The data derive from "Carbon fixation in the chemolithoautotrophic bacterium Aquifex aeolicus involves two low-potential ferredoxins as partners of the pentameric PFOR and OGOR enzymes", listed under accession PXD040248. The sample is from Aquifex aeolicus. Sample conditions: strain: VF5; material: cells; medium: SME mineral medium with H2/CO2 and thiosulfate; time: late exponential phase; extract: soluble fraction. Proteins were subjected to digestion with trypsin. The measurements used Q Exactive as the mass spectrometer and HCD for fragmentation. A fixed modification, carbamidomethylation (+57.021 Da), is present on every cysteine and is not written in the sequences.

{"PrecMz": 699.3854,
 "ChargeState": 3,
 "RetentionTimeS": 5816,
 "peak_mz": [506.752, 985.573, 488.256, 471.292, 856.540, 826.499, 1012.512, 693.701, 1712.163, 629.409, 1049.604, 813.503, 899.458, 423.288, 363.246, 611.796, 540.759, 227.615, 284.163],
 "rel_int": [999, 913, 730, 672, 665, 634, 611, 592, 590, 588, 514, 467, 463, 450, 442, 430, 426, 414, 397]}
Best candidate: VQRPSVCNAVENLVINRK
Posterior probability: 60%
Ions assigned:
506.752	b9(2+)
611.796	b11-H2O(2+)
629.409	y5
693.701	p-NH3(3+)
856.540	y7
985.573	y8
1012.512	b9